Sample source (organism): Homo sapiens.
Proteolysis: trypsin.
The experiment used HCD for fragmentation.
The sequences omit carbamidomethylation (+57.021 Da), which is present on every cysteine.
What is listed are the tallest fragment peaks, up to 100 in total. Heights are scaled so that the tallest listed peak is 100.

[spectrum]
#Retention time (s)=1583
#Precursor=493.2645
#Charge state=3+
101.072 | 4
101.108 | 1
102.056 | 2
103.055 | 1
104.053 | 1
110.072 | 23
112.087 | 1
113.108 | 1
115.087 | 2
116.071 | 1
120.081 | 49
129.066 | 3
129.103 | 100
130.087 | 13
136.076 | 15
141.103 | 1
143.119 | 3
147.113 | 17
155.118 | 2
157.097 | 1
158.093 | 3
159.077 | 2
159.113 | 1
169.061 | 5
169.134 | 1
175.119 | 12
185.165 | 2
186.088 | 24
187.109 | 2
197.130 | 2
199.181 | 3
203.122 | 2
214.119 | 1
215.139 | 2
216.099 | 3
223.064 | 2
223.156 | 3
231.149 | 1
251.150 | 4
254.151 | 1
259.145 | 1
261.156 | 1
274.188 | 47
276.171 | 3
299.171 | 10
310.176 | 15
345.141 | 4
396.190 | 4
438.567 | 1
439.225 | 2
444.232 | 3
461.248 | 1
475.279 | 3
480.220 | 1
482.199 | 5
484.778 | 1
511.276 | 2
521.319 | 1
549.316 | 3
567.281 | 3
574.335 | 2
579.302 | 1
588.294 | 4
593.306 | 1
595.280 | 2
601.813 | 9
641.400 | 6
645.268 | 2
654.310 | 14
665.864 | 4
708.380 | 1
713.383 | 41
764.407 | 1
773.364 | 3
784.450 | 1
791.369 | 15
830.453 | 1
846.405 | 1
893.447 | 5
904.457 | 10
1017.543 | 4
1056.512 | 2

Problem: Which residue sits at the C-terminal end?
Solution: Lysine (K).

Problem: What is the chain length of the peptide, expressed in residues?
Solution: 12 residues.

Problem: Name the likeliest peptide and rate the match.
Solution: FKGQILHSQEYK
Est. probability: 99%

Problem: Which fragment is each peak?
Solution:
ion	m/z
Q immonium	101.072
K immonium	101.108
E immonium	102.056
H immonium	110.072
F immonium	120.081
y1-H2O	129.103
y1-NH3	130.087
Y immonium	136.076
y1	147.113
b3-H2O^2+	158.093
b2-NH3	259.145
b2	276.171
internal-GQI	299.171
y2	310.176
internal-SQE	345.141
y6^2+	396.190
y3	439.225
b4-NH3	444.232
b4	461.248
internal-HSQE	482.199
b9-H2O^2+	511.276
y4	567.281
b5	574.335
y10-NH3^2+	593.306
y10^2+	601.813
y5	654.310
y11^2+	665.864
y6-H2O	773.364
y6	791.369
y7	904.457
y8	1017.543

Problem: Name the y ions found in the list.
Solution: y1, y2, y3, y4, y5, y6, y7, y8, y10 and y11.

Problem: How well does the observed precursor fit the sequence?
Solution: The calculated m/z is 493.2648, so the error is -0.6 ppm.

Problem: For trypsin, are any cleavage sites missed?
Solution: The chain stayed uncut after K2, which makes 1.